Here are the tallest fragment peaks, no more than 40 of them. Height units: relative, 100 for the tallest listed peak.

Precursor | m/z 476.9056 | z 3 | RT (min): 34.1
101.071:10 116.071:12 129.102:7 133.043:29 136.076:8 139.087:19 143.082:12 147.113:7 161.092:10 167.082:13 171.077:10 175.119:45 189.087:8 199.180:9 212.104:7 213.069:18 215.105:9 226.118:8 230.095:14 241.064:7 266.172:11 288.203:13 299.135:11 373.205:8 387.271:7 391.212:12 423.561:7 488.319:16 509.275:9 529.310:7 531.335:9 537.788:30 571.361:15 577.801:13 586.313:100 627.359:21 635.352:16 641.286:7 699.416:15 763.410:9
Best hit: C(cam)PPGGSVQDSLRR (0.90)
Precursor error: +0.7 ppm; Matched intensity: 51%; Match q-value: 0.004; Source protein: Retinal guanylyl cyclase 1 (Gucy2e, P52785); Position in protein: 318-330; Organism: Mus musculus; Neutral mass: 1427.695 Da
What each peak is:
101.07  imm. Q
133.04  a(1)+
175.12  y(1)+
212.10  internal PGG
230.10  a(2)+
266.17  y(4)++
299.14  internal PGGS
391.21  y(11)+++
423.56  y(12)+++
509.28  y(9)++
531.34  y(4)+
537.79  y(10)++
577.80  y(11)-NH3++
586.31  y(11)++

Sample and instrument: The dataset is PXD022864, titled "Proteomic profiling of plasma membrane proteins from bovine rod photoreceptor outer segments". The study's record names Bos taurus and Mus musculus. Experimental condition: material: retina serial section; section number: 1. The proteins underwent trypsin digestion. Fragmentation: HCD; instrument: Q Exactive HF.